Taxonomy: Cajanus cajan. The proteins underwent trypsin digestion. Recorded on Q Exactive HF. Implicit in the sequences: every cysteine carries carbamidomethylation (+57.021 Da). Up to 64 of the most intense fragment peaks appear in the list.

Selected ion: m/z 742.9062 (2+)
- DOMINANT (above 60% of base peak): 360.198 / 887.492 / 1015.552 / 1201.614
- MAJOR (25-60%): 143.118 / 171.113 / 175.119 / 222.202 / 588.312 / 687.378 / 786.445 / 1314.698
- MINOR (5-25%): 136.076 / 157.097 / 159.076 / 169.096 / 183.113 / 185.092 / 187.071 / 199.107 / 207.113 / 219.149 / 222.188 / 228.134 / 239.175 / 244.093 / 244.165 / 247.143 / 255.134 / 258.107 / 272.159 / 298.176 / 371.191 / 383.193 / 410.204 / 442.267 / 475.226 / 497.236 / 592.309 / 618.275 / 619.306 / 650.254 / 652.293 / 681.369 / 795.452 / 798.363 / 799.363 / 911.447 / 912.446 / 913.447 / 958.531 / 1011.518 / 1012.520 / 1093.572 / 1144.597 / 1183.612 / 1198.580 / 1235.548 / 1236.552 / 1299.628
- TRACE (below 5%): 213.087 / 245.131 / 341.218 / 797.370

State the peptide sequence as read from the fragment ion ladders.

The neutral mass calculated from the precursor m/z 742.9062 and charge 2+ is 1483.798 Da.

y ladder as read from the C-terminus, with water plus a proton (19.018) as the base:
y1 175.119: +156.101 = R
y3 360.198: +185.079 = possibly A + N, or G + Q (order not shown)
y4 475.226: +115.028 = D
y5 588.312: +113.086 = L/I
y6 687.378: +99.066 = V
y7 786.445: +99.067 = V
y8 887.492: +101.047 = T
y9 958.531: +71.039 = A
y10 1015.552: +57.021 = G
y11 1144.597: +129.045 = E
y12 1201.614: +57.017 = G
y13 1314.698: +113.084 = L/I
Last y ion to MH+: 170.11 = possibly A + V, or G + L/I (order not shown)

Start at 1.007 (a proton) and follow the b series from the N-terminus:
b2 171.113: +170.106 = possibly A + V, or G + L/I (order not shown)
b4 341.218: +170.105 = possibly A + V, or G + L/I (order not shown)

The steps fix <170.106>LGEGATVVLD<185.079>R, where a mass stands for residues that they leave open. Mass does not tell L from I, so L stands for either.

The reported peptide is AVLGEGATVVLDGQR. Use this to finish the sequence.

AV accounts for the 170.106 gap (calc. 170.106).
GQ accounts for the 185.079 gap (calc. 185.080).
Total: 1483.799 Da calculated, 1483.798 Da from the precursor.

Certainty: 99%
Peak annotations: y1+ 175.119; y3+ 360.198; y4+ 475.226; y5+ 588.312; y6+ 687.378; y7+ 786.445; y8+ 887.492; y9+ 958.531; y10+ 1015.552; y11+ 1144.597; y12+ 1201.614; y13+ 1314.698; b2+ 171.113; b4+ 341.218; y12-H2O+ 1183.612; y12-H2O++ 592.309; a2+ 143.118; GE-CO internal 159.076; GE internal 187.071; GEG internal 244.093; EGA internal 258.107; ATV internal 272.159